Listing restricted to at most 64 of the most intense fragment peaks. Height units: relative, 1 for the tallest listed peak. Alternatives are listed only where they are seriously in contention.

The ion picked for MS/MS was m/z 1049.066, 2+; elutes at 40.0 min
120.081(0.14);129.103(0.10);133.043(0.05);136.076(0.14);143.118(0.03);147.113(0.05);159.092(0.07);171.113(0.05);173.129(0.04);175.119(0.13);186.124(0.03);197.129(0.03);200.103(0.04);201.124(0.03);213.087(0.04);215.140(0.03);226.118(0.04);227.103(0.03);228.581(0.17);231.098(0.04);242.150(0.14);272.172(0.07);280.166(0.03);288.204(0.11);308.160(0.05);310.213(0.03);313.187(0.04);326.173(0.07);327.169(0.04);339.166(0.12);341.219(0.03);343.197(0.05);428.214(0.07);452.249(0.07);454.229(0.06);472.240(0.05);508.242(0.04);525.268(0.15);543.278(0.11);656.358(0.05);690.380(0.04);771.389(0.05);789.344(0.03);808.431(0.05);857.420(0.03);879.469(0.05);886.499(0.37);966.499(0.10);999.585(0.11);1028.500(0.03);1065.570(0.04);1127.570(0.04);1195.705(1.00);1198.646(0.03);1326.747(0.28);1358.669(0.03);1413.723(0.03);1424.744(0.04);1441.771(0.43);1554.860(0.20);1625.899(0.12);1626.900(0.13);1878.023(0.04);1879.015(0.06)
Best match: ETLQALDMPVLPVTATEIR, 99%
Calculated mass: 2096.1187 Da | Explained intensity: 68% | Protein: Twinkle mtDNA helicase (TWNK, Q96RR1) | Precursor neutral mass: 2096.117 Da
Peak annotations:
internal VT-CO	173.129
y1	175.119
internal PV	197.129
internal QA	200.103
internal VT	201.124
b2-H2O	213.087
internal TL	215.140
b2	231.098
internal LQ	242.150
y2	288.204
internal PVL	310.213
internal LQA	313.187
b3-H2O	326.173
internal TLQ	343.197
internal QALD	428.214
b4-H2O	454.229
b4	472.240
b5-H2O	525.268
b5	543.278
b6	656.358
y6	690.380
b7	771.389
y8	886.499
y9	999.585
y11	1195.705
y12	1326.747
y13-NH3	1424.744
y13	1441.771
y14	1554.860
y15	1625.899
y15+i	1626.900

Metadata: The biological material was derived from Homo sapiens. Sample conditions: material: stress granule immunoprecipitate; genotype: FUS wild type; treatment: anti-GFP pull-down (GFP-G3BP1); stress: sodium arsenite 0.5 mM. Digestion enzyme: trypsin. Mass spectrometer: Orbitrap Exploris 480. Fragmentation method: HCD.